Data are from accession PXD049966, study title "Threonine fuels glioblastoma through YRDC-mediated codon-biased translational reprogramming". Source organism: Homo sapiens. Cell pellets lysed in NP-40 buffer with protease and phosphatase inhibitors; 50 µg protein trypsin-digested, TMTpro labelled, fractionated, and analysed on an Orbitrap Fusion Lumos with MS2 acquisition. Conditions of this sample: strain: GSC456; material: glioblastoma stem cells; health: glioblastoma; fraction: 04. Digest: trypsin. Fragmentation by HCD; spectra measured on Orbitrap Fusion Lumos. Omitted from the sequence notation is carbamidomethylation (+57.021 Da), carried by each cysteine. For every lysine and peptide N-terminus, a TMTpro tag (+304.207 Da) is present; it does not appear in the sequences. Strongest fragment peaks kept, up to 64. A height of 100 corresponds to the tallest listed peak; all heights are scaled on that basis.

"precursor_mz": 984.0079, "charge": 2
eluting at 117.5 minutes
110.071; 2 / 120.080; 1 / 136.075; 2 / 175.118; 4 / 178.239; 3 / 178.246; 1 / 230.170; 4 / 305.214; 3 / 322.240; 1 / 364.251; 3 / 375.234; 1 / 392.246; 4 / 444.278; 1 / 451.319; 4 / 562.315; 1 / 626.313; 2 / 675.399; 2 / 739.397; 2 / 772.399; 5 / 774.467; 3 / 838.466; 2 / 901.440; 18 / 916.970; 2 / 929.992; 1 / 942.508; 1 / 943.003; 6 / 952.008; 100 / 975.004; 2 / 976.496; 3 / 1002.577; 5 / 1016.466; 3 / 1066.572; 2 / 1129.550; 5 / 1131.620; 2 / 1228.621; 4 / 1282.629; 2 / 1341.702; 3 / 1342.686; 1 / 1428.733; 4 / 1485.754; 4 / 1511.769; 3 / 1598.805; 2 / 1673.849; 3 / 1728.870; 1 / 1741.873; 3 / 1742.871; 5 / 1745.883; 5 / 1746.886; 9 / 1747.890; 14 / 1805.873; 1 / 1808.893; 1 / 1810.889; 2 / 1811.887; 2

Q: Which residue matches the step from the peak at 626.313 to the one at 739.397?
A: The peaks are 113.084 apart, matching leucine or isoleucine (L/I) with residue mass 113.084.

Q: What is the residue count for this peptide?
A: 14 amino acid residues.

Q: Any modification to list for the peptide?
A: Yes, the peptide bears oxidation on M2.

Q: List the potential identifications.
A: SM[Oxidation]SLVLDEFYSSLR
Estimated confidence: 0.99

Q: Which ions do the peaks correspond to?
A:
- 175.12: y1
- 375.23: y3
- 772.40: y6
- 901.44: y7
- 1016.47: y8
- 1129.55: y9
- 1228.62: y10
- 1341.70: y11
- 1428.73: y12
- 392.25: b1
- 626.31: b3
- 739.40: b4
- 838.47: b5
- 1066.57: b7
- 1342.69: b9
- 1511.77: y13-CH4SO
- 562.32: b3-CH4SO
- 675.40: b4-CH4SO
- 774.47: b5-CH4SO
- 1002.58: b7-CH4SO
- 1131.62: b8-CH4SO
- 364.25: a1
- 952.01: p-CH4SO^2
- 975.00: p-H2O^2
- 120.08: F immonium
- 136.08: Y immonium
- 305.21: whole tag